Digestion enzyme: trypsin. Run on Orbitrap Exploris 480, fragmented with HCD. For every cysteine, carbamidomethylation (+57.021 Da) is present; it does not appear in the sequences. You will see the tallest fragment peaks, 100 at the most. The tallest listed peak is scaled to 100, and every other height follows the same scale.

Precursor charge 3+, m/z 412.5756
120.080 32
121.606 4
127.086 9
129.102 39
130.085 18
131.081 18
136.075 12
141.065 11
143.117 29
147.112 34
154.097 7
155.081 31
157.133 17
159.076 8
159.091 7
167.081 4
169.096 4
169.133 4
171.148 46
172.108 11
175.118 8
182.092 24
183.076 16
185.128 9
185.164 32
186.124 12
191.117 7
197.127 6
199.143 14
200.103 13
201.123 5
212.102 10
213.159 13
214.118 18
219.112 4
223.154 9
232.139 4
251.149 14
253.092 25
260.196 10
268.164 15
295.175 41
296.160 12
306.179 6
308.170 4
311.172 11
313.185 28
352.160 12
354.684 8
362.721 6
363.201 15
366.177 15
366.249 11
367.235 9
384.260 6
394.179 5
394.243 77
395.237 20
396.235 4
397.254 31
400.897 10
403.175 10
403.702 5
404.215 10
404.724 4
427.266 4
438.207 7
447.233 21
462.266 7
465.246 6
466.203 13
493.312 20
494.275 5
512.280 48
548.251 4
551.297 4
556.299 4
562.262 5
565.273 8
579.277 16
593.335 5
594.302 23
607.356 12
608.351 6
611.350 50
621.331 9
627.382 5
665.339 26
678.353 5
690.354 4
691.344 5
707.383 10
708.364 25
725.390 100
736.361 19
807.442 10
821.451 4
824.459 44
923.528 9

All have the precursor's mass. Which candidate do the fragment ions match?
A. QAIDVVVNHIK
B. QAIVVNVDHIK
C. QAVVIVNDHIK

Candidate B, QAIVVNVDHIK. Per candidate, the matched b and y ions number 7 for A, 13 for B and 7 for C.

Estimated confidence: 99%
Matched peaks: 129.102: y1-H2O; 130.085: y1-NH3; 147.112: y1; 157.133: int(AI-CO); 171.148: int(VV-CO); 172.108: a2; 182.092: b2-H2O; 183.076: b2-NH3; 185.128: int(AI); 185.164: int(IV-CO); 186.124: int(VN-CO); 199.143: int(VV); 200.103: b2; 213.159: int(IV); 214.118: int(VN); 223.154: int(HI-CO); 251.149: int(HI); 253.092: int(DH); 260.196: y2; 295.175: b3-H2O; 296.160: b3-NH3; 306.179: y5²⁺; 313.185: b3; 352.160: int(VDH); 354.684: y6-NH3²⁺; 363.201: y6²⁺; 366.177: int(DHI); 394.243: b4-H2O; 397.254: y3; 462.266: y8²⁺; 465.246: int(VDHI); 466.203: int(NVDH); 493.312: b5-H2O; 494.275: y4-H2O; 512.280: y4; 593.335: y5-H2O; 607.356: b6-H2O; 611.350: y5; 707.383: y6-H2O; 708.364: y6-NH3; 725.390: y6; 807.442: y7-NH3; 821.451: b8-H2O; 824.459: y7; 923.528: y8